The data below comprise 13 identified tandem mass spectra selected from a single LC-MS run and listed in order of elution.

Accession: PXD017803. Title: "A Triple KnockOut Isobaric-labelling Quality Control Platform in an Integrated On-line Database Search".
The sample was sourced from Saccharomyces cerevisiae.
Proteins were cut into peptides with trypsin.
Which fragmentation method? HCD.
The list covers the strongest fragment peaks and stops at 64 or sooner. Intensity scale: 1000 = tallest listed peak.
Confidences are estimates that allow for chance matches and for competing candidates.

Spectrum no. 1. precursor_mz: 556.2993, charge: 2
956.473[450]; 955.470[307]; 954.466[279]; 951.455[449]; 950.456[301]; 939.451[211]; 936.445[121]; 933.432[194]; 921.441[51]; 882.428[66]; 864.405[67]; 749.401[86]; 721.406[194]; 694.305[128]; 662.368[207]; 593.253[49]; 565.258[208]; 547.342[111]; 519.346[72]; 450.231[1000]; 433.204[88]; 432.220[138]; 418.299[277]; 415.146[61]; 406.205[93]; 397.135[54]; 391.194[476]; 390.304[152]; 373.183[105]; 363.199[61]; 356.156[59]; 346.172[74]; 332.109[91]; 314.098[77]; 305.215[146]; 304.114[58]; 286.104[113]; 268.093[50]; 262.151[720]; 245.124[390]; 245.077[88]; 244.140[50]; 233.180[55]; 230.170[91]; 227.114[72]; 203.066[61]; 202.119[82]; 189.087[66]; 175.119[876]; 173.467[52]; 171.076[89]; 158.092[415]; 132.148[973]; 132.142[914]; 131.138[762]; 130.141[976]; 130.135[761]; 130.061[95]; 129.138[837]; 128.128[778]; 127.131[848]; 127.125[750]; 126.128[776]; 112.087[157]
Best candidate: (+304.21)-LEDSTSR [98%]
Theoretical neutral mass: 1110.5824 Da
Order not shown by the fragments: none
Assignments: [(450.23, "y_4"), (175.12, "y_1"), (262.15, "y_2"), (158.09, "y_1-NH3"), (245.12, "y_2-NH3"), (418.30, "b_1"), (565.26, "y_5"), (662.37, "b_3"), (721.41, "a_4"), (112.09, "imm R-NH3"), (390.30, "a_1"), (305.22, "intact tag"), (432.22, "y_4-H2O"), (694.31, "y_6"), (286.10, "internal DST-H2O"), (547.34, "b_2"), (332.11, "internal EDS"), (433.20, "y_4-NH3"), (749.40, "b_4"), (314.10, "internal EDS-H2O"), (346.17, "y_3-NH3"), (519.35, "a_2"), (363.20, "y_3"), (304.11, "internal DST"), (244.14, "y_2-H2O")]

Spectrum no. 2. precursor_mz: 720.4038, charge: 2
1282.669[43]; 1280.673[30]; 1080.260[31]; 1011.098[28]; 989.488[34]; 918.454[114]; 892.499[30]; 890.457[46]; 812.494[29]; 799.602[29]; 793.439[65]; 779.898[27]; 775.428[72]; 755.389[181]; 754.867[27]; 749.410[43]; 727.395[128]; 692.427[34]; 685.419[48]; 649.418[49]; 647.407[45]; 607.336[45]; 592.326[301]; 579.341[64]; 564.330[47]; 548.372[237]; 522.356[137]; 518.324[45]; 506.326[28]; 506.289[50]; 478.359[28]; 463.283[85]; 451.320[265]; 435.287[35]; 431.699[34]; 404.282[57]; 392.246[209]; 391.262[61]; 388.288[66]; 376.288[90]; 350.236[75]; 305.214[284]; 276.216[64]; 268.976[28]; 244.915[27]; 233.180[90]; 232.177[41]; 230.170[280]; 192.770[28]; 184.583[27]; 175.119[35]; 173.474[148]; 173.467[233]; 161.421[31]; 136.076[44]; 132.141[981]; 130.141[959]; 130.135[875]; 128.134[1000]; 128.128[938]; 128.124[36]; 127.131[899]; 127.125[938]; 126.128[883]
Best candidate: (+304.21)-SAEYYAK(+304.21) [90%]
Theoretical neutral mass: 1438.7918 Da
Order not shown by the fragments: none
Assignments: [(592.33, "b_3"), (305.21, "intact tag"), (451.32, "y_1"), (392.25, "b_1"), (755.39, "b_4"), (522.36, "y_2"), (727.40, "a_4"), (918.45, "b_5"), (463.28, "b_2"), (685.42, "y_3"), (564.33, "a_3"), (890.46, "a_5"), (136.08, "imm Y"), (435.29, "a_2"), (989.49, "b_6")]

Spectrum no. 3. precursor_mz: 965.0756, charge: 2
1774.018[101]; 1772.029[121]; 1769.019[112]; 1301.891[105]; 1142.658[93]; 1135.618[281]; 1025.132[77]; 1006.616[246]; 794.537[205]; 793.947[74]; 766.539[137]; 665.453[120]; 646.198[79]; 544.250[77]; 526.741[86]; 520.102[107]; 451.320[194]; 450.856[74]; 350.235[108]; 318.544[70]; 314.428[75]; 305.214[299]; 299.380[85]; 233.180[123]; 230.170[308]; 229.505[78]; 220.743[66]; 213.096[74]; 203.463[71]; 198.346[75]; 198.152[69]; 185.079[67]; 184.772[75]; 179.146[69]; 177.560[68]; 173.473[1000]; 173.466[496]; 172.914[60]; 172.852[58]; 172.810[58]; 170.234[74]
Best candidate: (+304.21)-GK(+304.21)PDEETLK(+304.21) [99%]
Theoretical neutral mass: 1928.1347 Da
Order not shown by the fragments: G1-K2, P3-D4, T7-L8
Assignments: [(305.21, "intact tag"), (1006.62, "b_4"), (794.54, "b_2"), (451.32, "y_1"), (766.54, "a_2"), (665.45, "y_3")]

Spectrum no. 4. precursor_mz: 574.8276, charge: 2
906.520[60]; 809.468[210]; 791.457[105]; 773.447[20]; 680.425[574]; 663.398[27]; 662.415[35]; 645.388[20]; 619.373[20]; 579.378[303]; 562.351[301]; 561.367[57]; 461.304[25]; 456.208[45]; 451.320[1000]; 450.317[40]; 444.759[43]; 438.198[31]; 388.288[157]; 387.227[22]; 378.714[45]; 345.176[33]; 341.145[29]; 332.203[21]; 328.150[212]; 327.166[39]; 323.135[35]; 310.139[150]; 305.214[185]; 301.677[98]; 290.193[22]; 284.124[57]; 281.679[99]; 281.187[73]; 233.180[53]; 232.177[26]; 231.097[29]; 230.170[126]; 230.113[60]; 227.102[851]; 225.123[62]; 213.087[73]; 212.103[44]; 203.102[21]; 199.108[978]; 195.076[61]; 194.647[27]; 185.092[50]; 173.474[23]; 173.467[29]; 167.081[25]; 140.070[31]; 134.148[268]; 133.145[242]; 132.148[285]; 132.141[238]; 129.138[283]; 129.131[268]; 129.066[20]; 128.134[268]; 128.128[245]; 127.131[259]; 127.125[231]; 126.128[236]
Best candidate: (+42.01)-SIPETQK(+304.21) [99%]
Theoretical neutral mass: 1147.6392 Da
Order not shown by the fragments: S1-I2
Assignments: [(451.32, "y_1"), (680.43, "y_3"), (579.38, "y_2"), (562.35, "y_2-NH3"), (328.15, "internal PET"), (809.47, "y_4"), (305.21, "intact tag"), (310.14, "internal PET-H2O"), (791.46, "y_4-H2O"), (225.12, "b_2-H2O"), (906.52, "y_5"), (561.37, "y_2-H2O"), (456.21, "internal PETQ"), (444.76, "y_5-H2O++"), (662.42, "y_3-H2O"), (663.40, "y_3-NH3")]

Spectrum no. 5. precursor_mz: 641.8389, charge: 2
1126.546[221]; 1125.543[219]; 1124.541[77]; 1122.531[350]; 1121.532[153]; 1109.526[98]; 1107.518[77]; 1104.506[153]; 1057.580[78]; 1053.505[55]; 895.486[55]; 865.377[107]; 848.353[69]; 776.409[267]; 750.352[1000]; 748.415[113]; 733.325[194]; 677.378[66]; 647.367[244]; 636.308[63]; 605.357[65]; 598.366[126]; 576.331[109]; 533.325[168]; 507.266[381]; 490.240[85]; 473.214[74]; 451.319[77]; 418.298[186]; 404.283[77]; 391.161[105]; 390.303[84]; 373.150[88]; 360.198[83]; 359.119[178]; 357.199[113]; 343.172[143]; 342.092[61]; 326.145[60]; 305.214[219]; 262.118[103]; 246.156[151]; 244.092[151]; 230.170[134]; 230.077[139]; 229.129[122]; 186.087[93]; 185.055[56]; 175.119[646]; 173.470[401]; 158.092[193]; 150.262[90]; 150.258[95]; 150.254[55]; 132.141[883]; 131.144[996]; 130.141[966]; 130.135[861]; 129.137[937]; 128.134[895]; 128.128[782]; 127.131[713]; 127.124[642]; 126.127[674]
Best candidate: (+304.21)-IDNEFNAR [99%]
Theoretical neutral mass: 1281.6620 Da
Order not shown by the fragments: none
Assignments: [(750.35, "y_6"), (175.12, "y_1"), (507.27, "y_4"), (776.41, "b_4"), (647.37, "b_3"), (305.21, "intact tag"), (733.33, "y_6-NH3"), (158.09, "y_1-NH3"), (418.30, "b_1"), (359.12, "internal DNE"), (533.33, "b_2"), (246.16, "y_2"), (343.17, "y_3-NH3"), (229.13, "y_2-NH3"), (748.42, "a_4"), (865.38, "y_7"), (391.16, "internal NEF"), (373.15, "internal NEF-H2O"), (490.24, "y_4-NH3"), (390.30, "a_1"), (360.20, "y_3"), (848.35, "y_7-NH3"), (636.31, "y_5")]

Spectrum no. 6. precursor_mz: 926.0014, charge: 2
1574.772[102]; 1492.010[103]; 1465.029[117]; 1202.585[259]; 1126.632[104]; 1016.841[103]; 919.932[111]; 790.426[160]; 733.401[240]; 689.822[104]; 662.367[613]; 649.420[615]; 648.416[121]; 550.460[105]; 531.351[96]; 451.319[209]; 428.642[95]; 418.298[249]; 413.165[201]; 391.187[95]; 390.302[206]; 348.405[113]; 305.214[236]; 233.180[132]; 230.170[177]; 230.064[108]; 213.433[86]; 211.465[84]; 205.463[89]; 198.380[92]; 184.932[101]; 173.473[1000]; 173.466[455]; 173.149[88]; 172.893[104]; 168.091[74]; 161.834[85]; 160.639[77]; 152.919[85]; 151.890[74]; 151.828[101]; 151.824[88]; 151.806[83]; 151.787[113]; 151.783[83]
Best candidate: (+304.21)-LEDAGPAEDPTK(+304.21) [99%]
Theoretical neutral mass: 1849.9883 Da
Order not shown by the fragments: E2-D3, P6-D9, P10-T11
Assignments: [(649.42, "y_3"), (662.37, "b_3"), (1202.59, "b_9"), (418.30, "b_1"), (733.40, "b_4"), (305.21, "intact tag"), (451.32, "y_1"), (390.30, "a_1"), (413.17, "internal PAED"), (790.43, "b_5")]

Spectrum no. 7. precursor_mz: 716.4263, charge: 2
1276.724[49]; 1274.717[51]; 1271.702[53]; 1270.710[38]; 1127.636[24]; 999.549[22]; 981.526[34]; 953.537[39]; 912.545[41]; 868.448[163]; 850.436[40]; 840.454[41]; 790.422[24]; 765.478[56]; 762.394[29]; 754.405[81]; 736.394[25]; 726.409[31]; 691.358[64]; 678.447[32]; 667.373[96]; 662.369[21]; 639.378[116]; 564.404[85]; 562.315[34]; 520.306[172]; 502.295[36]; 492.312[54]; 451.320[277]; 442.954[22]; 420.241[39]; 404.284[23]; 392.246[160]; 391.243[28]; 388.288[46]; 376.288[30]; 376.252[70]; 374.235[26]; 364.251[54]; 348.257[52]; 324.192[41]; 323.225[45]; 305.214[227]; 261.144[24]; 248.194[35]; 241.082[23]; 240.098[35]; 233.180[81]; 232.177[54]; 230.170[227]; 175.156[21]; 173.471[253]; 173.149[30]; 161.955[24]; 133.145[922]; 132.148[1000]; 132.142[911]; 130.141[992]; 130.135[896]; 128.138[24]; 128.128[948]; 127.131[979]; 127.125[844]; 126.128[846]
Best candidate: (+304.21)-SQFSNLK(+304.21) [90%]
Theoretical neutral mass: 1430.8343 Da
Order not shown by the fragments: none
Assignments: [(451.32, "y_1"), (305.21, "intact tag"), (520.31, "b_2"), (868.45, "b_5"), (392.25, "b_1"), (639.38, "a_3"), (667.37, "b_3"), (564.40, "y_2"), (754.41, "b_4"), (765.48, "y_4"), (364.25, "a_1"), (492.31, "a_2"), (912.55, "y_5"), (840.45, "a_5"), (850.44, "b_5-H2O"), (953.54, "a_6"), (502.30, "b_2-H2O"), (981.53, "b_6"), (678.45, "y_3"), (726.41, "a_4"), (374.24, "y_4-H2O++"), (736.39, "b_4-H2O")]

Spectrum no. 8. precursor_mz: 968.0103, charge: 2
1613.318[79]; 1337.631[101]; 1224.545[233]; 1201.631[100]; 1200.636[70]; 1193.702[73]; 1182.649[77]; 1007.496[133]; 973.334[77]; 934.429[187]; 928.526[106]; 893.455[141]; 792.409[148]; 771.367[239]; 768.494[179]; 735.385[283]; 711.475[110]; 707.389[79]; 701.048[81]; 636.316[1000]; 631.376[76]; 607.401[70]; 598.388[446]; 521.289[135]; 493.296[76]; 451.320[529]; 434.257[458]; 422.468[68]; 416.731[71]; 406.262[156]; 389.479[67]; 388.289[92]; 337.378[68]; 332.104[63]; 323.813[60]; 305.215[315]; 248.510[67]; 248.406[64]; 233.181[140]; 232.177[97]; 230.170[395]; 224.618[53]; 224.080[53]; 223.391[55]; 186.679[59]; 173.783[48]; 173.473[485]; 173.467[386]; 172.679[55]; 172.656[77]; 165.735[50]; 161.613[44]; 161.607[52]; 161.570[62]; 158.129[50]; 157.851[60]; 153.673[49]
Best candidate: (+304.21)-ESDVGTNC(+57.02)GLFK(+304.21) [99%]
Theoretical neutral mass: 1934.0029 Da
Order not shown by the fragments: none
Assignments: [(636.32, "b_3"), (451.32, "y_1"), (434.26, "b_1"), (598.39, "y_2"), (305.22, "intact tag"), (735.39, "b_4"), (1224.55, "b_9"), (768.49, "y_4"), (406.26, "a_1"), (792.41, "b_5"), (893.46, "b_6"), (521.29, "b_2"), (1007.50, "b_7"), (711.48, "y_3"), (928.53, "y_5"), (1337.63, "b_10"), (1201.63, "y_8 13C"), (707.39, "a_4"), (493.30, "a_2"), (1200.64, "y_8"), (332.10, "internal NC(+57.02)G")]

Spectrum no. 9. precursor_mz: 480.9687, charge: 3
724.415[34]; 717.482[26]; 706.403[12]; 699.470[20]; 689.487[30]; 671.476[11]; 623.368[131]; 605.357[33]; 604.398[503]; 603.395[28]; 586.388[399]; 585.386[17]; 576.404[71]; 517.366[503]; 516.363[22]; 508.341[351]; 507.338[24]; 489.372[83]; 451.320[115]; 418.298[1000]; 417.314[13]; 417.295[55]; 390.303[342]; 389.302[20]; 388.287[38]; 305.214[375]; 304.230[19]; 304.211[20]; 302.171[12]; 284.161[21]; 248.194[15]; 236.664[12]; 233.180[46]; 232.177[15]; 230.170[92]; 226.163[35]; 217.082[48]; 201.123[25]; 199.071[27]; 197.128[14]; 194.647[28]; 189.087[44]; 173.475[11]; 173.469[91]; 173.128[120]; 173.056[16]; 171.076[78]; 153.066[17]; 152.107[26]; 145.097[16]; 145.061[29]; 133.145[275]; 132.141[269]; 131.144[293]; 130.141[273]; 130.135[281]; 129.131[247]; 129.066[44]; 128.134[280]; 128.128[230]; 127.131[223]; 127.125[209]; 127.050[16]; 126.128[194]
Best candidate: (+304.21)-LVSLTDGK(+304.21) [99%]
Theoretical neutral mass: 1439.8809 Da
Order not shown by the fragments: none
Assignments: [(418.30, "b_1"), (517.37, "b_2"), (604.40, "b_3"), (586.39, "b_3-H2O"), (305.21, "intact tag"), (508.34, "y_2"), (390.30, "a_1"), (623.37, "y_3"), (173.13, "internal SL-CO"), (451.32, "y_1"), (489.37, "a_2"), (576.40, "a_3"), (217.08, "internal TD"), (189.09, "internal TD-CO"), (226.16, "y_1++"), (724.42, "y_4"), (605.36, "y_3-H2O"), (689.49, "a_4"), (145.06, "internal DG-CO"), (199.07, "internal TD-H2O"), (717.48, "b_4"), (201.12, "internal SL"), (284.16, "internal SLT-H2O"), (699.47, "b_4-H2O"), (173.06, "internal DG"), (706.40, "y_4-H2O"), (302.17, "internal SLT")]

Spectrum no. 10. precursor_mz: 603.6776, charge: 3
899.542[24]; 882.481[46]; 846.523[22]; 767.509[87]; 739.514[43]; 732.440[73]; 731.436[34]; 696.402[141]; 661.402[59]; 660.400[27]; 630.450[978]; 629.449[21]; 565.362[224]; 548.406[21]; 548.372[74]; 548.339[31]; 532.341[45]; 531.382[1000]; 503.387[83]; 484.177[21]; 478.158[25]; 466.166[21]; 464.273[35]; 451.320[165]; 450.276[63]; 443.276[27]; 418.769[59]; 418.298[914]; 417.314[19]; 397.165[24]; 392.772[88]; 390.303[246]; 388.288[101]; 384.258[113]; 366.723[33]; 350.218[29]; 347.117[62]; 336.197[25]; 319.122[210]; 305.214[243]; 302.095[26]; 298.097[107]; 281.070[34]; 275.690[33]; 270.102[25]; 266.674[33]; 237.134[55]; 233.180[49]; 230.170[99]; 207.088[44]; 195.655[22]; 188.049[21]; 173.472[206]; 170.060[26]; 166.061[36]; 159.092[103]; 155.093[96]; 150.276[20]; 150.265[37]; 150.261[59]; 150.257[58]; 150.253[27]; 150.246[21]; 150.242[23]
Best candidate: (+304.21)-IIVHC(+57.02)WMNK(+304.21) [99%]
Theoretical neutral mass: 1808.0051 Da
Order not shown by the fragments: none
Assignments: [(531.38, "b_2"), (630.45, "b_3"), (418.30, "b_1"), (390.30, "a_1"), (305.21, "intact tag"), (565.36, "y_2"), (319.12, "internal C(+57.02)W-CO"), (451.32, "y_1"), (696.40, "y_3"), (384.26, "b_4++"), (298.10, "internal HC(+57.02)"), (159.09, "imm W"), (767.51, "b_4"), (503.39, "a_2"), (347.12, "internal C(+57.02)W"), (237.13, "internal VH"), (882.48, "y_4"), (739.51, "a_4"), (464.27, "b_5++"), (548.34, "y_2-NH3"), (350.22, "internal IVH"), (270.10, "internal HC(+57.02)-CO"), (478.16, "internal C(+57.02)WM"), (397.17, "internal VHC(+57.02)"), (484.18, "internal HC(+57.02)W")]

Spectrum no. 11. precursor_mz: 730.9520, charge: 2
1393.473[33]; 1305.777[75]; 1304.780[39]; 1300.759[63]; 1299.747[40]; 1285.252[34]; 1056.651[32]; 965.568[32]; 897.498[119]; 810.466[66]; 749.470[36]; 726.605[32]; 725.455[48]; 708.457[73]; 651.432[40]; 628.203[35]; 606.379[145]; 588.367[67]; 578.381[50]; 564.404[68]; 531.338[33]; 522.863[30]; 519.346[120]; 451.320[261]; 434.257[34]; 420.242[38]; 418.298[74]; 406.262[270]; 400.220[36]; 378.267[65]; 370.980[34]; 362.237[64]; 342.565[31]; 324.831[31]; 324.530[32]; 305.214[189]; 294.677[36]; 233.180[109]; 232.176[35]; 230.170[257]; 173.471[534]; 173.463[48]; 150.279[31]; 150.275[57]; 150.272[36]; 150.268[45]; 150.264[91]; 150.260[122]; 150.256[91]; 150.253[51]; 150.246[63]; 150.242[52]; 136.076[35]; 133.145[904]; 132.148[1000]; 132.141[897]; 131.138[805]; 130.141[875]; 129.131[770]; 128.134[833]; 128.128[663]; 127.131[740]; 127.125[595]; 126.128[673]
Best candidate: (+304.21)-TLSFGSLK(+304.21) [90%]
Theoretical neutral mass: 1459.8860 Da
Order not shown by the fragments: none
Assignments: [(406.26, "b_1"), (451.32, "y_1"), (305.21, "intact tag"), (606.38, "b_3"), (519.35, "b_2"), (897.50, "b_6"), (708.46, "y_4"), (564.40, "y_2"), (588.37, "b_3-H2O"), (810.47, "b_5"), (378.27, "a_1"), (578.38, "a_3"), (651.43, "y_3")]

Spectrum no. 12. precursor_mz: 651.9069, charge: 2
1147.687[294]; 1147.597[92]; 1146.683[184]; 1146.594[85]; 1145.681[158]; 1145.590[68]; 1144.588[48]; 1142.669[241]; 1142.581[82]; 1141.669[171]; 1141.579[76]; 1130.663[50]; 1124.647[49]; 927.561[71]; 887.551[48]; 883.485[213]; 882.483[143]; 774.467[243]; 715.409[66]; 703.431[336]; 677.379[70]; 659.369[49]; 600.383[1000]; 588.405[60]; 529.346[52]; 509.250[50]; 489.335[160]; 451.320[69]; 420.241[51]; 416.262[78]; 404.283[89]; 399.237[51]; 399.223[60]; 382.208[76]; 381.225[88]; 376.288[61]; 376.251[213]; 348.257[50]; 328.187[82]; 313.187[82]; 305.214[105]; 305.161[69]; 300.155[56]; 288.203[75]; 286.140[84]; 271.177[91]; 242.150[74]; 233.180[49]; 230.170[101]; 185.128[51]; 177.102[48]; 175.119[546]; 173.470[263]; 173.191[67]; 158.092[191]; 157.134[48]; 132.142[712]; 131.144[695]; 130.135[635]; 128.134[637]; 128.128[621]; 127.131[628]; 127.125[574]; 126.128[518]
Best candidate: (+304.21)-ALVDAIQLR [99%]
Theoretical neutral mass: 1301.7974 Da
Order not shown by the fragments: none
Assignments: [(600.38, "y_5"), (175.12, "y_1"), (703.43, "b_4"), (774.47, "b_5"), (376.25, "b_1"), (158.09, "y_1-NH3"), (489.34, "b_2"), (305.21, "intact tag"), (271.18, "y_2-NH3"), (286.14, "internal VDA"), (328.19, "internal LVD"), (313.19, "internal AIQ"), (416.26, "y_3"), (288.20, "y_2"), (927.56, "y_8"), (715.41, "y_6"), (399.22, "internal LVDA"), (588.41, "b_3"), (300.16, "internal DAI"), (529.35, "y_4"), (399.24, "y_3-NH3"), (348.26, "a_1"), (887.55, "b_6")]

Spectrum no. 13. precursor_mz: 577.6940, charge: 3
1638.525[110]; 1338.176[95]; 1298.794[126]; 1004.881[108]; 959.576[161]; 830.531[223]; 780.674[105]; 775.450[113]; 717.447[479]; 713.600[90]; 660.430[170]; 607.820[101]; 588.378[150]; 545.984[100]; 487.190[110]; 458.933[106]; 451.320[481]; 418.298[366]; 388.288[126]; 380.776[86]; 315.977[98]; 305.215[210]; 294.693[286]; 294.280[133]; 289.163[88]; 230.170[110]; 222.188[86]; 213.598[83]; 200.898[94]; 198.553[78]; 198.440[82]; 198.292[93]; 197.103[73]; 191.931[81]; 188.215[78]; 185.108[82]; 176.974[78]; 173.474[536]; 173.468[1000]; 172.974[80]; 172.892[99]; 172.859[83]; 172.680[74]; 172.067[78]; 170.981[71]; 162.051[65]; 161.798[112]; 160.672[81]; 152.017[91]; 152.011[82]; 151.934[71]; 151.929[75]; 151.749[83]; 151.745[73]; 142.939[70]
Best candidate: (+304.21)-LLEGLEAIHK(+304.21) [99%]
Theoretical neutral mass: 1730.0552 Da
Order not shown by the fragments: L2-E3, A7-I8
Assignments: [(451.32, "y_1"), (717.45, "b_4"), (418.30, "b_1"), (294.69, "y_2++"), (830.53, "b_5"), (305.22, "intact tag"), (660.43, "b_3"), (959.58, "b_6"), (588.38, "y_2")]